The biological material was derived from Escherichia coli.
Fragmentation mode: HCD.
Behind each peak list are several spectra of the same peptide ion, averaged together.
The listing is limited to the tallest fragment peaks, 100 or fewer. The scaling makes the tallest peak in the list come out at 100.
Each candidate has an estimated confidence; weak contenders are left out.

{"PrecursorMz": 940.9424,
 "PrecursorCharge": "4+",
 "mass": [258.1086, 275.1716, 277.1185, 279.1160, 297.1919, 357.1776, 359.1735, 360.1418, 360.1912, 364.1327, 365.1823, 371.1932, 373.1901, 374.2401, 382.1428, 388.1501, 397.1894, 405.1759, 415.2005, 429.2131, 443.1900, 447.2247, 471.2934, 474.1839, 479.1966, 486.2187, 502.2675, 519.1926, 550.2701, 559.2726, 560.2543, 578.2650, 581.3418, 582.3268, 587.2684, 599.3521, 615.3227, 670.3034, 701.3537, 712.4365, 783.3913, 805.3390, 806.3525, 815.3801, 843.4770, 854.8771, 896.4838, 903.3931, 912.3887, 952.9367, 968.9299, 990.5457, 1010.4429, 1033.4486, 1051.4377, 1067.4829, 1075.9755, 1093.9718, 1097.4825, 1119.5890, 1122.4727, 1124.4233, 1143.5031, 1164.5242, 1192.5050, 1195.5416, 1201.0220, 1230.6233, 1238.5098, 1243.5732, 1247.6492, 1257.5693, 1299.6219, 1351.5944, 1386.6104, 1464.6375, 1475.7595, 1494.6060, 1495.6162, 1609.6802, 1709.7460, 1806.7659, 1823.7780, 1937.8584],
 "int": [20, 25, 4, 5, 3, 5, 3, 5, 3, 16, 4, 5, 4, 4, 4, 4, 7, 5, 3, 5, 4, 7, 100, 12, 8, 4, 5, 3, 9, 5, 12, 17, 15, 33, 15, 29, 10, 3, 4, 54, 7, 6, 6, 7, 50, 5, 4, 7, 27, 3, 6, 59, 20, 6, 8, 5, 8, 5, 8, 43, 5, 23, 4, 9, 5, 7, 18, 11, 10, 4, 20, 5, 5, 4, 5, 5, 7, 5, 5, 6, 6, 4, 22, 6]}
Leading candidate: YSMPVPMMNIIN(deam)GGEHADNNVDIQEFMIQPVGAK [favoured]; YSMPVPMMNIINGGEHADN(deam)NVDIQEFMIQPVGAK [outside chance]; YSMPVPMMNIINGGEHADNN(deam)VDIQEFMIQPVGAK [outside chance]
Same sequence; the site is what is uncertain.
From protein: Enolase (eno, P0A6P9)
Position in protein: 144-177
Organism: Escherichia coli
Peak annotations (first sequence):
- y5+, 471.29
- y9+, 990.55
- y7+, 712.44
- y8+, 843.48
- y10+, 1119.59
- y6-NH3+, 582.33
- y6+, 599.35
- y3+, 275.17
- y11+, 1247.65
- internal QE, 258.11
- b22++, 1201.02
- b5+, 578.27
- b3-H2O+, 364.13
- internal PMMNI, 587.27
- internal PMMN, 474.18
- b5-H2O+, 560.25
- y11-NH3+, 1230.62
- y11-H2O++, 615.32
- a5+, 550.27
- b10+, 1164.52
- b4+, 479.20
- b9+, 1051.44
- y13+, 1475.76
- b7+, 806.35
- b20++, 1093.97
- internal QEF, 405.18
- internal PMM, 360.14
- b22-NH3++, 1192.51
- internal IQE, 371.19
- internal DIQ, 357.18
- internal FM, 279.12
- b23++, 1257.57
- b3+, 382.14
- y4+, 374.24
- internal DNNV, 443.19
- b21++, 1143.50
- internal DIQE, 486.22
- internal EF, 277.12
- internal MIQ, 373.19
- internal PVPMMN, 670.30
- internal SMPV, 415.20
- internal MNI, 359.17